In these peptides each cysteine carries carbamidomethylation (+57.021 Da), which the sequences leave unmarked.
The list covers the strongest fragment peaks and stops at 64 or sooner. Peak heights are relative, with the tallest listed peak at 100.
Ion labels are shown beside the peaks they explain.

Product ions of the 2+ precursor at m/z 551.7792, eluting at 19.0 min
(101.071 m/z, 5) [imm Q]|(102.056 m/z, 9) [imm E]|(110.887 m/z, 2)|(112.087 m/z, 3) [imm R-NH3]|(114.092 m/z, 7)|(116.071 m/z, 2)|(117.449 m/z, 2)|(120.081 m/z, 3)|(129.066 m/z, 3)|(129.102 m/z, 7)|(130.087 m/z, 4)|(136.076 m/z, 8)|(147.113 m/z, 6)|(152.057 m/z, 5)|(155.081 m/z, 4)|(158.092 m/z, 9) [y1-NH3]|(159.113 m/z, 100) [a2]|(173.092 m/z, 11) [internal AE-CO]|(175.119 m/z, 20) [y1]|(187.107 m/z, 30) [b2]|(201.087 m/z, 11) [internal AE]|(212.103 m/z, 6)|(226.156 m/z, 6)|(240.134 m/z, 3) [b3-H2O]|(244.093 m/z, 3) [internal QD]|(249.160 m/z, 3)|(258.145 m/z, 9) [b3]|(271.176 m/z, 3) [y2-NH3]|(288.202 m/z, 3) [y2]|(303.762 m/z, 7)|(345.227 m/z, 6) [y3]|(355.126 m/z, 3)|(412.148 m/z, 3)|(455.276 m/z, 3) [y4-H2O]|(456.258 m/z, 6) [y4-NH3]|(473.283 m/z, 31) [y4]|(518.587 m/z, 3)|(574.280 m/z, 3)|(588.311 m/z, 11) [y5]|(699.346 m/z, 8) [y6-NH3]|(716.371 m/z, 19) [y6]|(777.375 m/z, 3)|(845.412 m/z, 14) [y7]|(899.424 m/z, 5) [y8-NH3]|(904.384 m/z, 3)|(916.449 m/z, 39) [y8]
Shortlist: {"SVAEQDQGLR": "confident"}
Modified residues: none; Share of listed intensity explained: 79%; Species: Drosophila melanogaster; Observed mass: 1101.544 Da; Order not fixed by the main ion series: S1-V2

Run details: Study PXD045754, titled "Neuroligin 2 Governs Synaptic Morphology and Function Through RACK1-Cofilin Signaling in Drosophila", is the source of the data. Sample origin: Drosophila melanogaster. Recorded for this sample: extract: affinity pull-down. Proteins were digested with trypsin. Tandem mass spectra were obtained on Q Exactive by means of HCD fragmentation.